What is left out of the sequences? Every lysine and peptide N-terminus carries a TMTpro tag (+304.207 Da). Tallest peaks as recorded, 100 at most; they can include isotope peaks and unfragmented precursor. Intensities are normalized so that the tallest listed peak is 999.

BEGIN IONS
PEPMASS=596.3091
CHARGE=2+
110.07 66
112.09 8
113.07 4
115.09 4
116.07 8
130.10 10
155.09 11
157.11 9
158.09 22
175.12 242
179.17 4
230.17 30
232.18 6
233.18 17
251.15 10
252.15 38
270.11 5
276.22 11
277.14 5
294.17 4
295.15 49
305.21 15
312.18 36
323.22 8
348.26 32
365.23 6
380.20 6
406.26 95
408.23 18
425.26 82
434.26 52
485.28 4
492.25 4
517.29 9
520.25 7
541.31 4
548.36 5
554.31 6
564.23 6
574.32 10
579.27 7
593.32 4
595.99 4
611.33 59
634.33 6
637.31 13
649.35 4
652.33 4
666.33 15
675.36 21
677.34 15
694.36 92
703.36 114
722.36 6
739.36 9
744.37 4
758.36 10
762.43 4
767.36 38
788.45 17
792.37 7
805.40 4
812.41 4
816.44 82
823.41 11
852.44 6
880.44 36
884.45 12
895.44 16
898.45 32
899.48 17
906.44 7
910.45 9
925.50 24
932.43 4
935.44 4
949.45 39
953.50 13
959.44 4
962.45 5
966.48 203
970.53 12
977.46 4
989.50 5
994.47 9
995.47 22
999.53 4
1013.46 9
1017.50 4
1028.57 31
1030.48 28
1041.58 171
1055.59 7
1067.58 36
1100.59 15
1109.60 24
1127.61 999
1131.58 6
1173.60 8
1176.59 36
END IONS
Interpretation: EM(ox)GEIHR
Chance of being right: 99%
PTMs: oxidation on M2
Molecular formula: C43[13C]7H83N13[15N]2O16S
Calculated mass: 1190.6038 Da
Matched intensity: 35%
Precursor neutral mass: 1190.604 Da
Identified fragments: y1 175.12; b4-CH4SO 703.36; a1 406.26; y6-CH4SO 694.36; b5-CH4SO 816.44; y3 425.26; imm H 110.07; y5 611.33; b1 434.26; y2-NH3 295.15; b4 767.36; b5 880.44; y2 312.18; y1-NH3 158.09; y3-NH3 408.23; intact tag 305.21; b6-CH4SO 953.50; y6 758.36; b3-CH4SO 574.32; a4 739.36; y1-H2O 157.11; b2-CH4SO 517.29; imm R-NH3 112.09; y4 554.31; a5 852.44; a6 989.50; y5-H2O 593.32; y2-H2O 294.17; b6 1017.50

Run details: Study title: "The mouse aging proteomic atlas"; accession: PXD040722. Organism(s): Mus musculus. Conditions of this sample: strain: C57BL/6J; genotype: wild type; mixed in run: ages 6, 15, 24 and 30 months. The protease here was trypsin. For these measurements the instrument was Orbitrap Fusion Lumos.